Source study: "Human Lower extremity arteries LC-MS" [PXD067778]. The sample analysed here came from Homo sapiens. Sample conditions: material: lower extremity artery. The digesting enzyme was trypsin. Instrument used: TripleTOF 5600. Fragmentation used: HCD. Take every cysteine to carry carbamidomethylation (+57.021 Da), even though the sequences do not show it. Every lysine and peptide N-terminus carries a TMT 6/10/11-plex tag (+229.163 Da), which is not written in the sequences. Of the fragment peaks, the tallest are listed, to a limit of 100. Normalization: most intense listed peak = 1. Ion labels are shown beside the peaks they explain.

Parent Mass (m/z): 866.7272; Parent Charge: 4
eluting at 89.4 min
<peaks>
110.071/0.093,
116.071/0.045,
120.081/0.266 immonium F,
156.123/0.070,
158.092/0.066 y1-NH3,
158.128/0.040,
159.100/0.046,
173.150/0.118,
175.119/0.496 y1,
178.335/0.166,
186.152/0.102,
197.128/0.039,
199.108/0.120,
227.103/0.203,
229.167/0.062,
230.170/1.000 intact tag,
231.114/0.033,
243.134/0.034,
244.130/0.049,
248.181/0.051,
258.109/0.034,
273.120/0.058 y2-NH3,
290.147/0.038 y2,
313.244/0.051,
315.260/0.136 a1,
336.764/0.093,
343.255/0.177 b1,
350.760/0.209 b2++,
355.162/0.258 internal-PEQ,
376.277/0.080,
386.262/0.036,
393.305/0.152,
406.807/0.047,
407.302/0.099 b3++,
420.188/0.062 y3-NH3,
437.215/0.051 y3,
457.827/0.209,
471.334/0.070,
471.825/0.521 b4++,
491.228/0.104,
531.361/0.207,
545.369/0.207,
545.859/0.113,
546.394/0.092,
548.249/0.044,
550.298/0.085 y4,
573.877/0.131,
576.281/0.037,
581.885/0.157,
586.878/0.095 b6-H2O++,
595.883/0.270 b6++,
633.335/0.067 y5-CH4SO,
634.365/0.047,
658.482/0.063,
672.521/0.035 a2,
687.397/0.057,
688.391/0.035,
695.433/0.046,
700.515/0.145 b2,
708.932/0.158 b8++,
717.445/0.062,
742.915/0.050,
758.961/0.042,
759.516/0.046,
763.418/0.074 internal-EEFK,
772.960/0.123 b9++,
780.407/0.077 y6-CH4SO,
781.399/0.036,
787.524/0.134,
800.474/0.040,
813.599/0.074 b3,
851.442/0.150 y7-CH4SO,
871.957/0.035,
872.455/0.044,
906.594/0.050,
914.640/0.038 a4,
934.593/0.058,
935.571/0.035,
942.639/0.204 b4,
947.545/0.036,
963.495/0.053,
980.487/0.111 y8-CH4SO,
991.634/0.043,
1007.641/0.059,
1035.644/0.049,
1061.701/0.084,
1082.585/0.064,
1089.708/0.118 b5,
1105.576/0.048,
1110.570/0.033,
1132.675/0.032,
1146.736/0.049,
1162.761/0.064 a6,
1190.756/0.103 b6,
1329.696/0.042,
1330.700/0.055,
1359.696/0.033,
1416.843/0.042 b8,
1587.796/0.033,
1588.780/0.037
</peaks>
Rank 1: IKIEFTPEQIEEFKEAFM(ox)LFDR - confident, 99%
Molecular formula: C153[13C]12H254N31[15N]3O44S | Matched intensity: 53% | Backbone bonds with an ion: 12 of 21 | Protein: Myosin light chain 3 (MYL3, P08590) | Location: 42-63 | Organism: Homo sapiens | Precursor neutral mass: 3462.880 Da | Stretches of unproven order: P7-E8, I10-M18